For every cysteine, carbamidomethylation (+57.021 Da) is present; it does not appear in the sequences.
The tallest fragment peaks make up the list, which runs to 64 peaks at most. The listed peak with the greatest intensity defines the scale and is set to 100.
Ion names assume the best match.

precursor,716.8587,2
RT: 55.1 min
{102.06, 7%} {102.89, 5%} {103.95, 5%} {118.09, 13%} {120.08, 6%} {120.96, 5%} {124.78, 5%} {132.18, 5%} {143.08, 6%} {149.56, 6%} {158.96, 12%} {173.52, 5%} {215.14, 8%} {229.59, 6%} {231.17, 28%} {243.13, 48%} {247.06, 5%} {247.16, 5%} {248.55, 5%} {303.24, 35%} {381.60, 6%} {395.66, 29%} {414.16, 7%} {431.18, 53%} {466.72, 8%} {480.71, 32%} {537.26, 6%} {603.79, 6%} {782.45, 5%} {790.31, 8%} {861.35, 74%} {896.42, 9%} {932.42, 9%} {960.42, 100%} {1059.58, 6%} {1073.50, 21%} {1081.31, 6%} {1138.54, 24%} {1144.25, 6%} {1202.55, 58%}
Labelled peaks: imm E 102.06 | y1 118.09 | internal-IE-CO 215.14 | y2 231.17 | internal-IE 243.13 | b7²⁺ 395.66 | b8²⁺ 431.18 | b9²⁺ 480.71 | b10²⁺ 537.26 | b7 790.31 | b8 861.35 | b9-CH4SO 896.42 | a9 932.42 | b9 960.42 | b10 1073.50 | b11-CH4SO 1138.54 | b11 1202.55
Suggested sequence: RGDNAEM(+15.99)AVIELV [0.99]
Calculated mass: 1431.7028 Da; Matched intensity: 76%; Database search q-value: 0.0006; From protein: Large ribosomal subunit protein bL17 (rplQ, P73296); Protein positions: 104-116; Measured neutral mass: 1431.703 Da

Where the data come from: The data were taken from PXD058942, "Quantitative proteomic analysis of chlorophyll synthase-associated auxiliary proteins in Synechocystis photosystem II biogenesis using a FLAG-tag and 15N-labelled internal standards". Source organism: Synechocystis sp. PCC 6803. Sample details: strain: FLAG-ChlG/ΔchlG/ΔhliC; genotype: FLAG-tagged ChlG, chlG deletion, hliC knockout; material: thylakoid membranes; treatment: high light (300 µmol photons m-2 s-1); time: 2 h high light; medium: BG11; extract: anti-FLAG pulldown of FLAG-ChlG complexes. The proteins were cleaved with trypsin. The mass spectrometer used for acquisition was Q Exactive HF.